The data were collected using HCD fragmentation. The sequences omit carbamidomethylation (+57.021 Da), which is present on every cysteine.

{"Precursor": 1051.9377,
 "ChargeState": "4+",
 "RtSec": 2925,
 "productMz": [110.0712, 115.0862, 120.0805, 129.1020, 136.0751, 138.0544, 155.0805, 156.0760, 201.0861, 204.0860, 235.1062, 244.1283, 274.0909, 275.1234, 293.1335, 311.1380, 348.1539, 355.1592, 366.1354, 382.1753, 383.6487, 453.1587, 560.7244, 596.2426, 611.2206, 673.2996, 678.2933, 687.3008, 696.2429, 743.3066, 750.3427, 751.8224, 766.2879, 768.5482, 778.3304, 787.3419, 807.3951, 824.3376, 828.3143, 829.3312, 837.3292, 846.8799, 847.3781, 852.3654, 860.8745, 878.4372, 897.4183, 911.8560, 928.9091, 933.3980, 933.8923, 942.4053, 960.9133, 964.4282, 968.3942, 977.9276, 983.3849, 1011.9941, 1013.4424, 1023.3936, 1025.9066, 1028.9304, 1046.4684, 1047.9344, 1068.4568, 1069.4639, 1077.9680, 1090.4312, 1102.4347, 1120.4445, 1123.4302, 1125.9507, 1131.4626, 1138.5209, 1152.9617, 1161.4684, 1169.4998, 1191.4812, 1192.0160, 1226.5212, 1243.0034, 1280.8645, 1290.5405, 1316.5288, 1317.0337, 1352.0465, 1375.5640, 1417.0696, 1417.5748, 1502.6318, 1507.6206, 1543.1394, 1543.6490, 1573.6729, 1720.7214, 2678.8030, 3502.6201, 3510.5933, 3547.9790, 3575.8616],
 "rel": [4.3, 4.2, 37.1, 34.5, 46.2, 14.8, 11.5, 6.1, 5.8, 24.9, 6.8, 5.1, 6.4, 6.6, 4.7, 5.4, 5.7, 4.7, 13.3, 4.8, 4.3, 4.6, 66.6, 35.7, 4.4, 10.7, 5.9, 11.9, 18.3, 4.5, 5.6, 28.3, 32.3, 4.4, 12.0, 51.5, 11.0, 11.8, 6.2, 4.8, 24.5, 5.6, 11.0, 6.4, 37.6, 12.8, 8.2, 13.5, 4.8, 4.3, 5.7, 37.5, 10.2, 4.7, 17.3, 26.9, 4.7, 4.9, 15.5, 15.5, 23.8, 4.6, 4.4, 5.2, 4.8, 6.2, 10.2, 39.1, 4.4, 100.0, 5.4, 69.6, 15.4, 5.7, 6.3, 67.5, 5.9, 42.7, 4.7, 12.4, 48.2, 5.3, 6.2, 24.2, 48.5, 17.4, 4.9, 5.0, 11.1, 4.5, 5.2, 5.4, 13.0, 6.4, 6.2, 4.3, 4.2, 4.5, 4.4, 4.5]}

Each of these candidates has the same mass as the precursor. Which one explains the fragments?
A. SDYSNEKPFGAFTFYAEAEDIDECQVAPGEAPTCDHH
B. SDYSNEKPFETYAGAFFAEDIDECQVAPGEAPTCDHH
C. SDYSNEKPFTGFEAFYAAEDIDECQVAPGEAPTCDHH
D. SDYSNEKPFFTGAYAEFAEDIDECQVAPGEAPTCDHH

SDYSNEKPFTGFEAFYAAEDIDECQVAPGEAPTCDHH, candidate C. Ion matches (b and y): 27 for A, 27 for B, 40 for C and 28 for D.

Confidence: 99%
Peak assignments:
110.0712  imm H
120.0805  imm F
136.0751  imm Y
155.0805  internal PG
156.0760  y1
201.0861  internal EA
235.1062  internal YA
275.1234  y2-18
293.1335  y2
311.1380  internal FY
348.1539  internal FEA
355.1592  internal APGE
382.1753  internal AFY
383.6487  y6^2
453.1587  b4
560.7244  y10^2
596.2426  y11^2
611.2206  internal PTCDH
678.2933  b12-18^2
687.3008  b12^2
696.2429  b6
743.3066  b13-17^2
751.8224  b13^2
766.2879  y6
778.3304  b14-18^2
787.3419  b14^2
824.3376  b7
837.3292  y7
852.3654  b15-17^2
860.8745  b15^2
911.8560  y16^2
933.3980  b16-18^2
933.8923  b16-17^2
942.4053  b16^2
968.3942  y17^2
977.9276  b17^2
1013.4424  b18^2
1023.3936  y9
1025.9066  y18^2
1068.4568  b9
1069.4639  b19-17^2
1077.9680  b19^2
1090.4312  y19^2
1102.4347  y10-18
1120.4445  y10
1125.9507  y20^2
1152.9617  y21-17^2
1161.4684  y21^2
1169.4998  b10
1191.4812  y11
1192.0160  b21^2
1226.5212  b11
1243.0034  y22^2
1290.5405  y12
1316.5288  y23^2
1317.0337  y23^2+i
1352.0465  y24^2
1502.6318  b13
1507.6206  b26^2
1543.1394  b27^2
1543.6490  b27^2+i
1573.6729  b14
1720.7214  b15